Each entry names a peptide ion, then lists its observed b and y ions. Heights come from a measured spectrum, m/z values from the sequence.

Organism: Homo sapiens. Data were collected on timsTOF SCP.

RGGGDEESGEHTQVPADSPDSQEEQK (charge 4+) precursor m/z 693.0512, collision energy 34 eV
480.717 -- 886 y8(2+);
670.777 -- 999 b13(2+);
701.285 -- 422 b7;
720.311 -- 386 b14(2+);
748.347 -- 443 y6;
804.356 -- 572 b16(2+);
863.374 -- 515 y7;
960.427 -- 350 y8;
1047.459 -- 288 y9;
1212.488 -- 211 b12

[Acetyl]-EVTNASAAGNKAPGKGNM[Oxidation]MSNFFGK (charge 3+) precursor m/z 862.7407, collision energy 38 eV
372.177 -- 313 b3;
486.219 -- 586 b4;
557.257 -- 235 b5;
644.289 -- 487 b6;
715.326 -- 504 b7;
715.831 -- 395 y13(2+);
751.350 -- 434 y14(2+);
786.363 -- 248 b8;
830.387 -- 130 y7;
900.930 -- 426 y17(2+);
936.448 -- 465 y18(2+);
971.967 -- 487 y19(2+);
1015.483 -- 999 y20(2+);
1051.001 -- 525 y21(2+);
1156.559 -- 295 b12;
1158.547 -- 443 y23(2+);
1208.081 -- 39 y24(2+)

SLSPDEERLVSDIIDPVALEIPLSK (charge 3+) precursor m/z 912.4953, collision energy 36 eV
201.123 -- 254 b2;
288.155 -- 297 b3;
347.229 -- 418 y3;
444.282 -- 476 y4;
500.235 -- 195 b5;
533.829 -- 999 y10(2+);
557.366 -- 258 y5;
563.791 -- 35 b10(2+);
591.342 -- 539 y11(2+);
647.884 -- 258 y12(2+);
664.820 -- 460 b12(2+);
686.408 -- 226 y6;
721.362 -- 293 b13(2+);
777.904 -- 562 b14(2+);
799.492 -- 488 y7;
835.418 -- 519 b15(2+);
854.990 -- 386 y16(2+);
870.529 -- 300 y8;
883.944 -- 222 b16(2+);
914.421 -- 164 b8;
933.478 -- 441 b17(2+);
968.997 -- 343 b18(2+);
969.598 -- 277 y9;
1027.505 -- 82 b9;
1066.651 -- 222 y10;
1090.060 -- 273 b20(2+);
1146.602 -- 281 b21(2+);
1181.678 -- 207 y11;
1213.606 -- 113 b11;
1224.665 -- 285 y22(2+);
1268.181 -- 215 y23(2+);
1294.762 -- 215 y12;
1407.846 -- 152 y13;
1441.717 -- 242 b13

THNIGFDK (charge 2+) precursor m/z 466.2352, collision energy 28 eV
239.114 -- 610 b2;
262.140 -- 691 y2;
353.157 -- 838 b3;
409.208 -- 677 y3;
466.230 -- 999 y4;
466.241 -- 563 b4;
523.262 -- 389 b5;
579.314 -- 510 y5;
693.357 -- 476 y6;
785.358 -- 617 b7;
830.416 -- 979 y7

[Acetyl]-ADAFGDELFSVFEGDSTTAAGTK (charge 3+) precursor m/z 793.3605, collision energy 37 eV
229.082 -- 695 b2;
300.119 -- 775 b3;
447.187 -- 999 b4;
504.209 -- 630 b5;
548.304 -- 746 y6;
619.236 -- 622 b6;
649.352 -- 355 y7;
736.384 -- 608 y8;
748.278 -- 203 b7;
851.411 -- 767 y9;
908.432 -- 948 y10;
1037.475 -- 326 y11;
1184.543 -- 500 y12

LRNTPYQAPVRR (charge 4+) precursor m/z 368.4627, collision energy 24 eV
264.174 -- 999 y4(2+);
299.693 -- 932 y5(2+);
363.722 -- 583 y6(2+);
384.235 -- 389 b3;
445.254 -- 818 y7(2+);
485.283 -- 771 b4;
493.780 -- 845 y8(2+);
527.341 -- 463 y4;
598.378 -- 630 y5;
601.325 -- 563 y10(2+);
889.500 -- 221 y7

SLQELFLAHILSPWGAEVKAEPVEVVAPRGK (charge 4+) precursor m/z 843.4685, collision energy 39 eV
329.182 -- 430 b3;
428.256 -- 588 y8(2+);
457.288 -- 317 y4;
458.225 -- 406 b4;
526.317 -- 465 y10(2+);
528.325 -- 999 y5;
571.309 -- 564 b5;
576.824 -- 702 b10(2+);
626.356 -- 633 y12(2+);
627.394 -- 722 y6;
676.882 -- 504 b12(2+);
690.404 -- 371 y13(2+);
718.377 -- 430 b6;
726.462 -- 213 y7;
739.938 -- 331 y14(2+);
831.461 -- 153 b7;
839.978 -- 317 y16(2+);
846.959 -- 534 b15(2+);
855.505 -- 302 y8;
868.489 -- 376 y17(2+);
902.498 -- 321 b8;
954.573 -- 257 y9;
961.528 -- 351 y18(2+);
1010.055 -- 504 y19(2+);
1039.557 -- 188 b9;
1110.113 -- 430 y21(2+);
1152.641 -- 104 b10;
1323.202 -- 544 b24(2+)

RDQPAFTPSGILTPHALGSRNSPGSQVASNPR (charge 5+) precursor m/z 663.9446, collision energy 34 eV
284.646 -- 381 b5(2+);
386.209 -- 285 y7(2+);
400.194 -- 365 b3;
408.704 -- 514 b7(2+);
473.247 -- 377 y4;
544.284 -- 999 y5;
568.284 -- 233 b5;
643.352 -- 249 y6;
715.352 -- 289 b6;
728.866 -- 538 y14(2+);
757.377 -- 449 y15(2+);
771.411 -- 152 y7;
813.919 -- 441 y16(2+);
816.400 -- 686 b7;
849.438 -- 742 y17(2+);
930.492 -- 409 b18(2+);
966.493 -- 349 y19(2+);
1073.559 -- 277 y21(2+);
1130.101 -- 377 y22(2+)

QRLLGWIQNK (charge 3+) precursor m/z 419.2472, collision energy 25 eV
261.156 -- 550 y2;
285.167 -- 622 b2;
373.203 -- 367 y6(2+);
389.214 -- 469 y3;
398.251 -- 729 b3;
502.298 -- 999 y4;
511.335 -- 428 b4;
564.338 -- 714 y9(2+);
568.357 -- 882 b5;
688.378 -- 357 y5;
745.399 -- 377 y6;
754.436 -- 331 b6

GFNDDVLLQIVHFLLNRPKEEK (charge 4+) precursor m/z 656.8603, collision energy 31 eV
563.833 -- 872 y9(2+);
755.430 -- 999 y12(2+);
811.972 -- 796 y13(2+);
876.002 -- 567 y14(2+);
932.544 -- 762 y15(2+);
989.086 -- 779 y16(2+);
1013.574 -- 169 y8